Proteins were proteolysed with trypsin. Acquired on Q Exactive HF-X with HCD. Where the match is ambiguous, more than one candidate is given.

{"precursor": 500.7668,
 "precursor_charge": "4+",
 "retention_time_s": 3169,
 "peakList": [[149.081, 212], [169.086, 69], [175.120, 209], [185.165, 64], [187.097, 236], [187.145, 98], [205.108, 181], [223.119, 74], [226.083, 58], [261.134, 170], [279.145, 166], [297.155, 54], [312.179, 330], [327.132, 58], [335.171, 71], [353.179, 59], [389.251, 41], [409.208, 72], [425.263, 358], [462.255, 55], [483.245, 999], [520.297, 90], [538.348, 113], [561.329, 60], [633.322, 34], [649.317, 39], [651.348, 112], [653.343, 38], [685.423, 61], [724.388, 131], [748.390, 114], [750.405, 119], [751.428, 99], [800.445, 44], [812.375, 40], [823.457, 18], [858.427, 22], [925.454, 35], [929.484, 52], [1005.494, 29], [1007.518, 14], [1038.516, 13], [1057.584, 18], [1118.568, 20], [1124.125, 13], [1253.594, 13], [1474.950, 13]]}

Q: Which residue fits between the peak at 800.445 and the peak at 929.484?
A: A residue mass of 129.043, that of glutamate (E), matches the observed gap of 129.039.

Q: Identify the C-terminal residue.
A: R, arginine.

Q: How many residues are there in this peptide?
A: 16 residues in total.

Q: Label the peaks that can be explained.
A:
175.12 → y1
312.18 → y2
425.26 → y3
538.35 → y4
685.42 → y5
800.45 → y6
929.48 → y7
1057.58 → y8
226.08 → b2-H2O
327.13 → b3-H2O
812.38 → b7-H2O
649.32 → b11-H2O++

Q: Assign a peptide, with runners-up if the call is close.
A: ENTLDKEIKEDFLIHR
Confidence: 99%

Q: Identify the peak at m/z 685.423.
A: It is y5 at m/z 685.423: the last 5 residues (FLIHR), charge 1+.

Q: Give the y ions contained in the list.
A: y1, y2, y3, y4, y5, y6, y7 and y8.